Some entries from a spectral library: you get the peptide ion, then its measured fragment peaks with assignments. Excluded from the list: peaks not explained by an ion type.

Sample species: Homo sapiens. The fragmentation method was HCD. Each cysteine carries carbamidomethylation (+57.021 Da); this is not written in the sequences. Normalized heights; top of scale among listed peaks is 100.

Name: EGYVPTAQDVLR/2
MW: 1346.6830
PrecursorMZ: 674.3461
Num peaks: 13
136.076 31 imm(Y)
175.119 9 y1+
187.072 7 b2+
322.140 3 a3+
332.123 5 b3-H2O+
350.135 27 b3+
387.272 3 y3+
450.251 16 y8++
701.402 6 y6+
802.445 6 y7+
882.473 3 y8-NH3+
899.494 100 y8+
998.562 4 y9+
Estimated confidence: very likely, 90%

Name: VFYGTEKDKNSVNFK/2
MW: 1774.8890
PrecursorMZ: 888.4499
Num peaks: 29
120.080 39 imm(F)
129.102 32 y1-H2O+
130.086 10 y1-NH3+
136.075 44 imm(Y)
147.112 21 y1+
219.148 100 a2+
247.143 73 b2+
294.180 33 y2+
391.197 14 y3-NH3+
408.223 47 y3+
507.293 10 y4+
526.260 13 b9-NH3++
594.323 11 y5+
683.851 26 y12++
708.366 13 y6+
756.870 11 y13-NH3++
765.381 42 y13++
830.400 9 y14-NH3++
836.458 17 y7+
838.913 23 y14++
879.940 11 p-NH3++
940.436 9 b8+
951.486 27 y8+
1079.580 22 y9+
1208.621 13 y10+
1269.605 10 b11+
1309.668 9 y11+
1366.697 32 y12+
1529.756 22 y13+
Estimated confidence: near certain, 99%

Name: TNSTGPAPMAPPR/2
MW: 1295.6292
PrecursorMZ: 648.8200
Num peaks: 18
175.119 18 y1+
199.071 5 b2-NH3+
216.097 40 b2+
285.120 7 b3-H2O+
303.130 8 b3+
334.681 24 y6++
352.199 5 y3-NH3+
369.224 68 y3+
386.167 8 b4-H2O+
418.726 6 y8++
440.262 10 y4+
468.227 5 int. PAPMA
639.820 6 p-H2O++
668.353 100 y6+
836.442 100 y8+
893.466 87 y9+
994.507 38 y10+
1081.536 48 y11+
Estimated confidence: near certain, 99%